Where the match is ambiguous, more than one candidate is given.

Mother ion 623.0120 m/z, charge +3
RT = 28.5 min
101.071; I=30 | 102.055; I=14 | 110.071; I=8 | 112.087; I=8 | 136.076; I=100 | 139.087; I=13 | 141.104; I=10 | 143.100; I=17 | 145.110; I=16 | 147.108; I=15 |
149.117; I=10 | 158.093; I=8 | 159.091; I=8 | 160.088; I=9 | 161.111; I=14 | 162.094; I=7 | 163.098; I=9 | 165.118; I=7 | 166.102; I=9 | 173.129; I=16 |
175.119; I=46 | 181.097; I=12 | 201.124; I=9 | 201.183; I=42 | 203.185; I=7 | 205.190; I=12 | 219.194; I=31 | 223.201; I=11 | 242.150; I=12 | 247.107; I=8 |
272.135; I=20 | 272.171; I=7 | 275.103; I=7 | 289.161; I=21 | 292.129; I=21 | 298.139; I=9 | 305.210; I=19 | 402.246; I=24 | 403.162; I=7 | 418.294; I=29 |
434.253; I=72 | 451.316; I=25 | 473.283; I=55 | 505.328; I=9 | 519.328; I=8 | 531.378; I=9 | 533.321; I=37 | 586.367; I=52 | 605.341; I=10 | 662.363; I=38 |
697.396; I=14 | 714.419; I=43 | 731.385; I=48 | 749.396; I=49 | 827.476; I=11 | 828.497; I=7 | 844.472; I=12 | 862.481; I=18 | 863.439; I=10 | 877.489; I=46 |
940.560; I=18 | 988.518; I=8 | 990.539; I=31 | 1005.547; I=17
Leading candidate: [+304.2054]-EVESLQYQLAINR
ID confidence: 99%
Mods: an iTRAQ 8-plex tag on the N-terminus; Molecular formula: C75[13C]7H135N22[15N]O26; Calculated monoisotopic mass: 1866.0154 Da; Error: -0.6 ppm; Bonds covered: 12 of 12; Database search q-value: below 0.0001; Protein: Guanine nucleotide binding protein (G protein), gamma 13a (A0A3Q1ECE1); Position in protein: 12-24; Species: Acanthochromis polyacanthus; Precursor neutral mass: 1866.014 Da
What each peak is:
101.071; I=30 imm Q | 102.055; I=14 imm E | 110.071; I=8 unassigned | 112.087; I=8 imm R-NH3 | 136.076; I=100 imm Y | 139.087; I=13 unassigned | 141.104; I=10 unassigned | 143.100; I=17 unassigned | 145.110; I=16 unassigned | 147.108; I=15 unassigned |
149.117; I=10 unassigned | 158.093; I=8 y1-NH3 | 159.091; I=8 unassigned | 160.088; I=9 unassigned | 161.111; I=14 unassigned | 162.094; I=7 unassigned | 163.098; I=9 unassigned | 165.118; I=7 unassigned | 166.102; I=9 unassigned | 173.129; I=16 int. SL-CO |
175.119; I=46 y1 | 181.097; I=12 unassigned | 201.124; I=9 int. SL | 201.183; I=42 unassigned | 203.185; I=7 unassigned | 205.190; I=12 unassigned | 219.194; I=31 unassigned | 223.201; I=11 unassigned | 242.150; I=12 int. LQ | 247.107; I=8 unassigned |
272.135; I=20 y2-NH3 | 272.171; I=7 unassigned | 275.103; I=7 unassigned | 289.161; I=21 y2 | 292.129; I=21 int. QY | 298.139; I=9 unassigned | 305.210; I=19 intact tag | 402.246; I=24 y3 | 403.162; I=7 unassigned | 418.294; I=29 unassigned |
434.253; I=72 b1 | 451.316; I=25 unassigned | 473.283; I=55 y4 | 505.328; I=9 a2 | 519.328; I=8 unassigned | 531.378; I=9 unassigned | 533.321; I=37 b2 | 586.367; I=52 y5 | 605.341; I=10 unassigned | 662.363; I=38 b3 |
697.396; I=14 y6-NH3 | 714.419; I=43 y6 | 731.385; I=48 b4-H2O | 749.396; I=49 b4 | 827.476; I=11 unassigned | 828.497; I=7 unassigned | 844.472; I=12 b5-H2O | 862.481; I=18 b5 | 863.439; I=10 unassigned | 877.489; I=46 y7 |
940.560; I=18 unassigned | 988.518; I=8 y8-NH3 | 990.539; I=31 b6 | 1005.547; I=17 y8

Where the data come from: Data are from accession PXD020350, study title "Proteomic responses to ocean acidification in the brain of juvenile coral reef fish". Source organism: Acanthochromis polyacanthus. Conditions of this sample: material: whole brain; time: juvenile, 5 weeks old; extract: protein, tryptic peptides, SCX fractionated; mixed channels: control and elevated CO2 (short-term, long-term, inter-generational) for sensitive and tolerant parental phenotypes. The digestion used trypsin. Acquired on Q Exactive HF.